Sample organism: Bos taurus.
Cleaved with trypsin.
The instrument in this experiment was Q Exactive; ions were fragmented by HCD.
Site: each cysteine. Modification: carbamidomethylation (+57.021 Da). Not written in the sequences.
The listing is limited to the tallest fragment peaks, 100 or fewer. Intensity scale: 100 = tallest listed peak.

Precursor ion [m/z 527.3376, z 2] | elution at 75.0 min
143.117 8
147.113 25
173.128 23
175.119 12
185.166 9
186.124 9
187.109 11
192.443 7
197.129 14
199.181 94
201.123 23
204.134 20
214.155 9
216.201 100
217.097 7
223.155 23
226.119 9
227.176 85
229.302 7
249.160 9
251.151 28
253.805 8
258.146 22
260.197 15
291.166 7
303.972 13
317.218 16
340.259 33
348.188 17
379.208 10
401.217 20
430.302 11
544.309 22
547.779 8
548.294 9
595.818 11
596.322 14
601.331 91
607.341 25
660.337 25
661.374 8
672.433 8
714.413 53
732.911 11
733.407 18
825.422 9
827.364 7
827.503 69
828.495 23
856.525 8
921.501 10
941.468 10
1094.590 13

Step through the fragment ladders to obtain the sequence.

The precursor appears at m/z 527.3376 with charge 2+; its neutral mass is 1052.661 Da.

From a start of water plus a proton (19.018), the y ions read from the C-terminal end:
y1 147.113: +128.095 = K
y2 204.134: +57.021 = G
y3 291.166: +87.032 = S
y4 348.188: +57.022 = G
y6 544.309: +196.121 = possibly P + V
y7 601.331: +57.022 = G
y8 714.413: +113.082 = L/I
y9 827.503: +113.090 = L/I
Gap between the last y ion and the whole peptide (MH+): 226.16 = tentatively L/I + L/I

Start at 1.007 (a proton) and follow the b series from the N-terminus:
b2 227.176: +226.169 = tentatively L/I + L/I
b3 340.259: +113.083 = L/I

Reading, N- to C-terminus: [226.169 Da]LLG[196.121 Da]GSGK (unresolved stretches are given as masses). L = Leu or Ile.

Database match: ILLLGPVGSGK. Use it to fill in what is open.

226.169: IL, 226.168 by calculation
196.121: PV, 196.121 by calculation
Peptide mass: 1052.659 Da (calculated).

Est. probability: 0.99
Fragment matches: {"147.113": "y1 +K", "204.134": "y2 +G", "291.166": "y3 +S", "348.188": "y4 +G", "544.309": "y6 +PV", "601.331": "y7 +G", "714.413": "y8 +L", "827.503": "y9 +L", "227.176": "b2 +IL", "340.259": "b3 +L", "186.124": "y2-H2O", "187.109": "y2-NH3", "199.181": "a2", "197.129": "internal-PV"}